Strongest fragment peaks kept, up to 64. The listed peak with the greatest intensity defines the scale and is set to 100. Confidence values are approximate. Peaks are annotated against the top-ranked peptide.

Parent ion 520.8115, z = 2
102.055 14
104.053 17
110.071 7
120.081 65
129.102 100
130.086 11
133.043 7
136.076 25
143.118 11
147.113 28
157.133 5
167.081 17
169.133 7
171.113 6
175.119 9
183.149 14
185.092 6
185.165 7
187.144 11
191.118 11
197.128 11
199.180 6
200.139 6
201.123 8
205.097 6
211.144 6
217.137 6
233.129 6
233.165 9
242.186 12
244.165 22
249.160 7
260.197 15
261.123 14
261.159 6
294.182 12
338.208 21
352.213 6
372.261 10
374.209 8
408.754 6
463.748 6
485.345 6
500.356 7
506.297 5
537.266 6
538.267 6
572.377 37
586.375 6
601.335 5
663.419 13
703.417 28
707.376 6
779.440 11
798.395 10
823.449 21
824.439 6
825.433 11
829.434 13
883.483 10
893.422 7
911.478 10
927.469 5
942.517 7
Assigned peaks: 104.053 is imm. M; 129.102 is y1-H2O; 130.086 is y1-NH3; 147.113 is y1; 197.128 is a2; 244.165 is y2; 338.208 is b3; 352.213 is y6^2; 372.261 is y3; 408.754 is y7^2; 485.345 is y4; 538.267 is b5-H2O; 572.377 is y5; 703.417 is y6
Best candidate: (-17.03)-QLLMSIKPK
P(correct): 0.99
Competing matches: none close
Calculated monoisotopic mass: 1039.6100 Da
Mass error: -1.5 ppm
Intensity explained: 38%
Neutral mass: 1039.608 Da

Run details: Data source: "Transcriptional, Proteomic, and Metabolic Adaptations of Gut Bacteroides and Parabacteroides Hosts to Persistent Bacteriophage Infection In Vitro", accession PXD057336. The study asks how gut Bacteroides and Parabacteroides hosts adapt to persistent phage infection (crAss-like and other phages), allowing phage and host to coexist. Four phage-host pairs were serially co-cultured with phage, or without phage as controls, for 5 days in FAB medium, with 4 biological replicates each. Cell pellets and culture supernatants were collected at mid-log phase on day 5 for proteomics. For digestion, trypsin was used. Run on Orbitrap Exploris 480, fragmented with HCD.